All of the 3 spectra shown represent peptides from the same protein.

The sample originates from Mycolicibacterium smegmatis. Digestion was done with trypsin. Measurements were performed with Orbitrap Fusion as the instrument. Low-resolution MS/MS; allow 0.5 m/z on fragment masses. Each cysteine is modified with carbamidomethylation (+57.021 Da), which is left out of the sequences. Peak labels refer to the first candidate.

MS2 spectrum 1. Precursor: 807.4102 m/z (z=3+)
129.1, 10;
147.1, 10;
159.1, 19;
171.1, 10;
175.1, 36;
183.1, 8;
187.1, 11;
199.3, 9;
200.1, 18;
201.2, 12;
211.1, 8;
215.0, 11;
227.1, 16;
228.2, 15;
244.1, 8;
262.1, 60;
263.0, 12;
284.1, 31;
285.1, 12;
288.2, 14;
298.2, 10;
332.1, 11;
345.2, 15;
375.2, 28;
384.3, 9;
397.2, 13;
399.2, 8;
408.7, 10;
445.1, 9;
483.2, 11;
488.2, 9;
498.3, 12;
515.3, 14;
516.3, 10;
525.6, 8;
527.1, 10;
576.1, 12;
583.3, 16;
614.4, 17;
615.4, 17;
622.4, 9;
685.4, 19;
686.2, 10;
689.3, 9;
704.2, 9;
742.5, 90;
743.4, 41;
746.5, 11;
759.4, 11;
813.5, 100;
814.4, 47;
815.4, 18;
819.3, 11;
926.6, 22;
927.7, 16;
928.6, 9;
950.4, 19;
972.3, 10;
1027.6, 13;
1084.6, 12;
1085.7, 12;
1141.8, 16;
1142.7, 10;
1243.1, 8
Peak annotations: 175.1 y1 | 244.1 b2-18 | 262.1 b2 | 288.2 y2 | 375.2 b3 | 384.3 y3-17 | 488.2 b4 | 498.3 y4-17 | 515.3 y4 | 614.4 y5 | 685.4 y6 | 686.2 y6 13C | 742.5 y7 | 743.4 y7 13C | 813.5 y8 | 814.4 y8 13C | 819.3 b7 | 926.6 y9 | 927.7 y9 13C | 950.4 b8 | 1027.6 y10 | 1084.6 y11 | 1141.8 y12 | 1142.7 y12 13C
Potential peptides:
#1 TCILTDDMIDTGGTIAGAVNLLR [very strong, 99%]

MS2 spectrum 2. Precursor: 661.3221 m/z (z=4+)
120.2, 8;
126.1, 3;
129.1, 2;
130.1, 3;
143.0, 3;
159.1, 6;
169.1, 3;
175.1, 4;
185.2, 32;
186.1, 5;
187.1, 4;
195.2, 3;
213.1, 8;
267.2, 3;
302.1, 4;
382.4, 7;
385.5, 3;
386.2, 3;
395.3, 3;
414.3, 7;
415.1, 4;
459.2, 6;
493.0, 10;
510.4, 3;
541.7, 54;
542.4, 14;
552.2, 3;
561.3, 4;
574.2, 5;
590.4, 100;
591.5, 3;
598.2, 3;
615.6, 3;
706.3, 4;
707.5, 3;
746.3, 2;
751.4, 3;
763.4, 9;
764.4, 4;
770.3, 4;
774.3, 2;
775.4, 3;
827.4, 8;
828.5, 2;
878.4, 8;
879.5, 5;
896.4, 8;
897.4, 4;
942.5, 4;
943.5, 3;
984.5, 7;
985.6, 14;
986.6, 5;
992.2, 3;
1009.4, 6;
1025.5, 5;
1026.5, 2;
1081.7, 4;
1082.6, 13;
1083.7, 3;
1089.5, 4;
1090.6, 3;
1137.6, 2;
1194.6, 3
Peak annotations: 175.1 y1 | 185.2 a2 | 195.2 b2-18 | 213.1 b2 | 459.2 y3 | 574.2 y4 | 770.3 y6 | 827.4 y7 | 828.5 y7 13C | 942.5 y8 | 943.5 y8 13C | 985.6 b18^2 | 1089.5 y9
Potential peptides:
#1 IVSVDLHTDQIQGFFDGPVDHM(ox)R [very strong, 99%]

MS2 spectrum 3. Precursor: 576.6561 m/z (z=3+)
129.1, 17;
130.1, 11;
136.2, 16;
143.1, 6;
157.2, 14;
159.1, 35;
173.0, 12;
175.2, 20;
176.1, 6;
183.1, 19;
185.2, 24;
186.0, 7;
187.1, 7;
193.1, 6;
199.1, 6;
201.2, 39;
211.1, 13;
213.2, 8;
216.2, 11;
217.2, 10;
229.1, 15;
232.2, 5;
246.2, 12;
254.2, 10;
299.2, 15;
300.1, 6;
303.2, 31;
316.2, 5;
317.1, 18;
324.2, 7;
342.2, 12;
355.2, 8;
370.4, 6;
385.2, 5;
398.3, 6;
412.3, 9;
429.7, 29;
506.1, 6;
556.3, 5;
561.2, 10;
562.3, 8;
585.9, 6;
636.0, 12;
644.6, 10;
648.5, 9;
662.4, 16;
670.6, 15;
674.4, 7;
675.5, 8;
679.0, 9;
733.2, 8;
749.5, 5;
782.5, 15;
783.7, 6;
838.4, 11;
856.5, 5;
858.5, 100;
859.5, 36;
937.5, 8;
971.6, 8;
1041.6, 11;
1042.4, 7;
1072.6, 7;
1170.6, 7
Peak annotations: 157.2 y1-18 | 175.2 y1 | 201.2 a2 | 211.1 b2-18 | 229.1 b2 | 303.2 y2 | 324.2 b3-18 | 342.2 b3 | 429.7 y7^2 | 644.6 y11^2 | 648.5 y5 | 858.5 y7 | 859.5 y7 13C | 971.6 y8 | 1072.6 y9
Potential peptides:
#1 EVIVTNTLPITEDKR [very strong, 99%]

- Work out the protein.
  Ribose-phosphate pyrophosphokinase (prs, I7FK71).

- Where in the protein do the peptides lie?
  IVSVDLHTDQIQGFFDGPVDHMR (132-154), TCILTDDMIDTGGTIAGAVNLLR (225-247), EVIVTNTLPITEDKR (278-292).

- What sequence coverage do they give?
  61 of 326 residues (19%).